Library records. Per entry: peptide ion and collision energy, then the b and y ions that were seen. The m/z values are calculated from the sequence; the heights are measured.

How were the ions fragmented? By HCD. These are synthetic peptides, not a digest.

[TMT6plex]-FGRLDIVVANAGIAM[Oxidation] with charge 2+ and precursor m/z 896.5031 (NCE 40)
657.890: 999 b10^2
166.053: 659 y1
237.090: 649 y2
600.869: 629 b9^2
565.350: 579 b8^2
515.816: 529 b7^2
818.472: 509 b5
721.919: 440 b12^2
693.409: 310 b11^2
1030.625: 140 b7
931.556: 120 b6
1129.693: 110 b8
1442.832: 100 b12
590.361: 90 b3
377.239: 80 b1
1314.773: 80 b10
1200.730: 70 b9
434.260: 40 b2
703.445: 40 b4
350.174: 20 y3
778.462: 20 b13^2

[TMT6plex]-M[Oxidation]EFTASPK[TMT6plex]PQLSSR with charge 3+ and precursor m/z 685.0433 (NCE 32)
571.348: 999 y8^2
687.378: 802 y6
683.876: 661 b8^2
838.962: 591 y13^2
650.383: 520 y10^2
774.441: 478 y12^2
175.119: 436 y1
614.864: 394 y9^2
700.907: 281 y11^2
1141.689: 197 y8
940.005: 169 b13^2
506.248: 141 b2
825.401: 127 b5
377.206: 113 b1
754.364: 113 b4
349.183: 98 y3
796.431: 98 b10^2
896.489: 98 b12^2
462.267: 84 y4
653.317: 84 b3
852.973: 84 b11^2
1228.721: 84 y9
262.151: 70 y2
590.326: 42 y5
1299.758: 42 y10
344.193: 28 y6^2
522.822: 28 y7^2
1044.636: 28 y7
1400.806: 28 y11
1676.917: 28 y13

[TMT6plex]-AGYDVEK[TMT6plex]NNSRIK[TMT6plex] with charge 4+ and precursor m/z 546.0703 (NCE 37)
515.987: 999 y9^3
636.319: 559 b4
376.276: 440 y1
489.360: 230 y2
439.950: 180 y7^3
564.974: 180 b11^3
611.348: 110 b7^2
627.691: 110 y12^3
668.369: 100 b8^2
521.292: 90 b3
608.684: 90 y11^3
864.430: 70 b6
725.391: 60 b9^2
735.387: 60 b5
366.750: 50 y4^2
301.207: 40 b1
358.229: 40 b2
554.330: 40 y10^3
768.907: 40 b10^2
480.793: 30 y6^2
482.965: 30 y8^3

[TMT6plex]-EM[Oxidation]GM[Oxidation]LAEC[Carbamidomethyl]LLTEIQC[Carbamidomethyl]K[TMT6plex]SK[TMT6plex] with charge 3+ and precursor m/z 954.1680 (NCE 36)
1108.655: 999 y5
980.596: 879 y4
376.276: 719 y1
611.373: 679 y6^2
1451.829: 679 y8
463.308: 639 y2
359.213: 599 b1
1221.739: 599 y6
726.418: 519 y8^2
554.831: 440 y5^2
1350.781: 440 y7
782.960: 400 y9^2
820.566: 400 y3
1019.557: 400 y13^2
675.894: 360 y7^2
919.518: 320 y11^2
894.426: 280 b6
984.039: 280 y12^2
1023.469: 280 b7
1076.099: 280 y14^2
490.802: 240 y4^2
710.305: 240 b4
823.389: 240 b5
1564.913: 240 y9
839.502: 200 y10^2
1183.500: 200 b8
410.786: 120 y3^2
506.248: 120 b2
563.270: 80 b3
1677.997: 80 y10